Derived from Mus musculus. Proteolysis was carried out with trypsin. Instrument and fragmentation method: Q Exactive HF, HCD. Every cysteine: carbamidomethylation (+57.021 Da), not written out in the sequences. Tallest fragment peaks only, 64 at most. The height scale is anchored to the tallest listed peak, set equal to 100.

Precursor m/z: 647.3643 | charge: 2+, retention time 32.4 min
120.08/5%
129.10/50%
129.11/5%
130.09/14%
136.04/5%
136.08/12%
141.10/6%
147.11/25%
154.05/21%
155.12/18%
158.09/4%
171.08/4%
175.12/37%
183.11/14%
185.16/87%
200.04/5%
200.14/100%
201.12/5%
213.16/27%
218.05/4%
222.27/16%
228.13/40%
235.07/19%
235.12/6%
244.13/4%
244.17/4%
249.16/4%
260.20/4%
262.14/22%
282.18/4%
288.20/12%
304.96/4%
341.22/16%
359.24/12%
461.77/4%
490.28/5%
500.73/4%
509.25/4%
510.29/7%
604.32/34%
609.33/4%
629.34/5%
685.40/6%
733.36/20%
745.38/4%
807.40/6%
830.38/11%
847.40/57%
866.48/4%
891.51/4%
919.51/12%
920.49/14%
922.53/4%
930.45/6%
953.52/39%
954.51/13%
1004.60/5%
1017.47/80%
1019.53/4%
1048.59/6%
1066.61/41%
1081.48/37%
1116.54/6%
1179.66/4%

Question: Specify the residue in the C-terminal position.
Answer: The residue is lysine (K).

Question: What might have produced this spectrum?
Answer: NLLSTRPHIDK (0.99)

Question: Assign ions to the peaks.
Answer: 129.10 [y1-H2O] | 129.11 [imm(R)] | 130.09 [y1-NH3] | 147.11 [y1] | 200.14 [a2] | 228.13 [b2] | 244.13 [y2-H2O] | 262.14 [y2] | 341.22 [b3] | 609.33 [y5] | 685.40 [b6] | 866.48 [y7] | 891.51 [a8] | 919.51 [b8] | 953.52 [y8] | 1048.59 [y9-H2O] | 1066.61 [y9]

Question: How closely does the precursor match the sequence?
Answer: Using the theoretical m/z of 647.3673, one obtains an error of -4.7 ppm.

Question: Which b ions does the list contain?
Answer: b2, b3, b6 and b8.